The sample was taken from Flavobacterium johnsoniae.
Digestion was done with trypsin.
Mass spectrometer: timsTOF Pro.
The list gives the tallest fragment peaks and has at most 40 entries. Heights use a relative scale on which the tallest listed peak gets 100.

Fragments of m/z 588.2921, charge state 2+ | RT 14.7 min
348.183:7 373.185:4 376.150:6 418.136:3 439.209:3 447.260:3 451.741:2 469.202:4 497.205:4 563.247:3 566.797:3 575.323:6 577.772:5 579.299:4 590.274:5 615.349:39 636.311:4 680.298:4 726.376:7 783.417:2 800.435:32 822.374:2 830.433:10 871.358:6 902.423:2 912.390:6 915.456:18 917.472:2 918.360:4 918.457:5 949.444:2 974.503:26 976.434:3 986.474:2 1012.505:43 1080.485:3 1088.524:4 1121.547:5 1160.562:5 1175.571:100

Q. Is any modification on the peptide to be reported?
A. None.

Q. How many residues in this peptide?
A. Residues: 10.

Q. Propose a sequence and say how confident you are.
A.
* YPDPQQNSVK - near certain

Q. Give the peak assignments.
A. 376.150 is b3, 447.260 is y4, 575.323 is y5, 783.417 is y7-NH3, 800.435 is y7, 912.390 is b8-H2O, 915.456 is y8, 1012.505 is y9, 1175.571 is p

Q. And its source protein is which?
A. Histidinol-phosphate aminotransferase (hisC, A5FFY0), residues 52 to 61.

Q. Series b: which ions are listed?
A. b3.

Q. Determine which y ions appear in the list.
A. y4, y5, y7, y8 and y9.